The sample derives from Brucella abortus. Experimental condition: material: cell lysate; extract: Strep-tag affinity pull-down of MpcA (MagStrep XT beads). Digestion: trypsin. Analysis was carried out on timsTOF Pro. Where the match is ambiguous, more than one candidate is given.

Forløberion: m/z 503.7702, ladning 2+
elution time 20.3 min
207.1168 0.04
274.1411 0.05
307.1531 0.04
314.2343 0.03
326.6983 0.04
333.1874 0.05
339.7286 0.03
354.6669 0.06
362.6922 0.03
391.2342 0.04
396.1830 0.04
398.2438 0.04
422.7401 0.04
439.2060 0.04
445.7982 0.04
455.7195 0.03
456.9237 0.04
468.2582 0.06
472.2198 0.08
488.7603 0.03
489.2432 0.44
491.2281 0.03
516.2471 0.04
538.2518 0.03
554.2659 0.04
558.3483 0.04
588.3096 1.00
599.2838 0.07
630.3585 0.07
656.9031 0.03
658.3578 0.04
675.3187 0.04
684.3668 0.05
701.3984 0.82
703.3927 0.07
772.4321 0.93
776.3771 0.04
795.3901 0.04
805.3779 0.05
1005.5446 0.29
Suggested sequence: AYAIVNAER
ID confidence: 99%
Molecular formula: C44H71N13O14
Monoisotopic mass: 1005.5243 Da
Precursor error: +1.5 ppm
Bonds covered: 5 of 8
Source protein: MoxR, moxR protein (moxR, Q57BW2)
Position in protein: 216-224
Measured neutral mass: 1005.526 Da
Peak annotations: 207.1168 a2; 398.2438 internal AIVN; 468.2582 y8^2+; 472.2198 y4-17; 489.2432 y4; 588.3096 y5; 684.3668 y6-17; 701.3984 y6; 772.4321 y7